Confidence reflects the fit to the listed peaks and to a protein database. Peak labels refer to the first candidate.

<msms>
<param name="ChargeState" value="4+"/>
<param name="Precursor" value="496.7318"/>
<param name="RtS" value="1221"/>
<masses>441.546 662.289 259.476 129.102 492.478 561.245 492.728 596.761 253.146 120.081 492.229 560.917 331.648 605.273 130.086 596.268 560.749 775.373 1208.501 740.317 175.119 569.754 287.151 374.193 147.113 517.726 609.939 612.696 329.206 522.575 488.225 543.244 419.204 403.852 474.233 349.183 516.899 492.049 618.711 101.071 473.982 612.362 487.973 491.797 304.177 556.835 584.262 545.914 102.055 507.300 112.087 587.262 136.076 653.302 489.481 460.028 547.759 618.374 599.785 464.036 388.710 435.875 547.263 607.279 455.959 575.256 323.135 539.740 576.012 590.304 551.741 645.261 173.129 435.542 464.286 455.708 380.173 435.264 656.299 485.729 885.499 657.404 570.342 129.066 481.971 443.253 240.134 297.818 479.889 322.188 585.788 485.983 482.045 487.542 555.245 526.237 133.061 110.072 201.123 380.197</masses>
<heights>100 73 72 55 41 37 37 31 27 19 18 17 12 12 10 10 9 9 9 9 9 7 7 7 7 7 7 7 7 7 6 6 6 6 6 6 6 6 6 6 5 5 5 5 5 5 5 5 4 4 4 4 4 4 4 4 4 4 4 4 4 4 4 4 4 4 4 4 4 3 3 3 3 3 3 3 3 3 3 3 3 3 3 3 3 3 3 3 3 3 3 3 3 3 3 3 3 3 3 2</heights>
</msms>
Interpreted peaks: 175.119 [y1]; 349.183 [y3]; 253.146 [y4 2+]; 388.710 [y6 2+]; 259.476 [y6 3+]; 297.818 [y7 3+]; 526.237 [y8 2+]; 569.754 [y9 2+]; 380.173 [y9 3+]; 605.273 [y10 2+]; 403.852 [y10 3+]; 441.546 [y11 3+]; 479.889 [y12 3+]; 522.575 [y13 3+]; 560.917 [y14 3+]; 304.177 [b2]; 419.204 [b3]; 547.263 [b4]; 662.289 [b5]; 331.648 [b5 2+]; 775.373 [b6]; 1208.501 [b10]; 740.317 [b12 2+]; 545.914 [b13 3+]; 380.197 [y6-NH3 2+]; 517.726 [y8-NH3 2+]; 560.749 [y9-H2O 2+]; 561.245 [y9-NH3 2+]; 596.268 [y10-H2O 2+]; 596.761 [y10-NH3 2+]; 653.302 [y11-NH3 2+]; 287.151 [b2-NH3]; 645.261 [b5-NH3]; 323.135 [b5-NH3 2+]; 492.229 [parent-H2O 4+]; 492.478 [parent-NH3 4+]; 101.071 [immonium Q]; 112.087 [immonium R-NH3]; 120.081 [immonium F]; 492.728 [parent-NH3 4+ isotope]
Assignment: FRDQDLASC(cam)DRDRSSR
How sure: near certain, 99%
Lower-ranked matches: nothing close
Modifications: carbamidomethylation on C9
Formula: C77H126N30O30S
Calculated monoisotopic mass: 1982.8977 Da
Precursor mass error: +0.2 ppm
Bond coverage: 12 of 15
Species: Homo sapiens
Precursor neutral mass: 1982.898 Da
Order taken from the database: F1-R2, R11-D12

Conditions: The sample was prepared from Homo sapiens. Recorded for this sample: strain: K562; material: cytoplasmic fraction; extract: total protein; method: nanoLC-MS/MS Q Exactive Plus, data-dependent; fraction: unfractionated. Digestion of the proteins employed trypsin. Fragmentation technique: HCD.